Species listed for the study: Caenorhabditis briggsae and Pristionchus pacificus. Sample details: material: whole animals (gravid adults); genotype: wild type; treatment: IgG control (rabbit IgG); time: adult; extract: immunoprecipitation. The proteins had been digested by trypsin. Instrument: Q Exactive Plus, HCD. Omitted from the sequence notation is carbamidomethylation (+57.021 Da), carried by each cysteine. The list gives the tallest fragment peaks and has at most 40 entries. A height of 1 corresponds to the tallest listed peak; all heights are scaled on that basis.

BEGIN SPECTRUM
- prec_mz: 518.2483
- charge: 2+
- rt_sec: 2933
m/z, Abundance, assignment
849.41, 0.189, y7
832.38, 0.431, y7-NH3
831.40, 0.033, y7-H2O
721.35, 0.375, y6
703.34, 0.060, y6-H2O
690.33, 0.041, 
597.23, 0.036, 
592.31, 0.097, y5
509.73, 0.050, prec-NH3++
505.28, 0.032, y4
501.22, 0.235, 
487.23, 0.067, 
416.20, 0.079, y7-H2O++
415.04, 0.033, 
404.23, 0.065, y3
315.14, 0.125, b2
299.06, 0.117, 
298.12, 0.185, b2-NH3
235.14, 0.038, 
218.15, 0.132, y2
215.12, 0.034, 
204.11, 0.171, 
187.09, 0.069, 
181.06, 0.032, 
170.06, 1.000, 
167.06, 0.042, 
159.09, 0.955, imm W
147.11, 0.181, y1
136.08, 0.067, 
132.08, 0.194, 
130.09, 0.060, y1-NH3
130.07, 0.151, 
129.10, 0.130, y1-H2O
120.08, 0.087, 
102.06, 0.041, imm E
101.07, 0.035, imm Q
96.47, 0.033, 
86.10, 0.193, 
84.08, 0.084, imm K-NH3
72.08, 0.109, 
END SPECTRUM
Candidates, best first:
* WQESTWAK: 0.99
PTMs: none; Theoretical neutral mass: 1034.4821 Da; Backbone bonds with an ion: 7 of 7; Neutral mass: 1034.482 Da